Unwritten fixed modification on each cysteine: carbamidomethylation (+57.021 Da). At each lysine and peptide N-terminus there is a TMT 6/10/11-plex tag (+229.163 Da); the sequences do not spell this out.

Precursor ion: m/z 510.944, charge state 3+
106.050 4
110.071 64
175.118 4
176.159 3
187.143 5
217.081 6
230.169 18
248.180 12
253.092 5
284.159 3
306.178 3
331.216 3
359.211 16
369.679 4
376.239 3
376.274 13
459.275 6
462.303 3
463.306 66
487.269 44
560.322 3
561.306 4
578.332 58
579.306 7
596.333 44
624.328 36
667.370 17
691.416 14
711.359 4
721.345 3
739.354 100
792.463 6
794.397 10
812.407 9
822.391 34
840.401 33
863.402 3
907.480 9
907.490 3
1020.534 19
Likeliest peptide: EQHDTLN[Deamidated]SK - 99%
Elemental formula: C59[13C]8H109N15[15N]2O23; Intensity explained: 85%; Cleavages seen: 8 of 8; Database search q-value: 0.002; Protein match: Uncharacterized protein (NEMVEDRAFT_v1g243450, A7S7W7); Protein's organism: Nematostella vectensis; Order taken from the database: none
Ions assigned:
| m/z | ion |
|---|---|
| 739.354 | b4 |
| 463.306 | y2 |
| 110.071 | imm(H) |
| 578.332 | y3 |
| 596.333 | a3 |
| 487.269 | b2 |
| 624.328 | b3 |
| 822.391 | b5-H2O |
| 840.401 | b5 |
| 230.169 | cleaved tag |
| 359.211 | b1 |
| 691.416 | y4 |
| 376.274 | y1 |
| 812.407 | a5 |
| 792.463 | y5 |
| 459.275 | a2 |
| 217.081 | int. DT |
| 253.092 | int. HD |
| 711.359 | a4 |
| 561.306 | y3-NH3 |
| 560.322 | y3-H2O |
| 331.216 | a1 |
| 721.345 | b4-H2O |
| 907.490 | y6 |

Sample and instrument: The origin of the sample is Nematostella vectensis. Sample details: material: decellularized mesoglea (extracellular matrix). Proteolysis was carried out with trypsin. Data were collected on Q Exactive.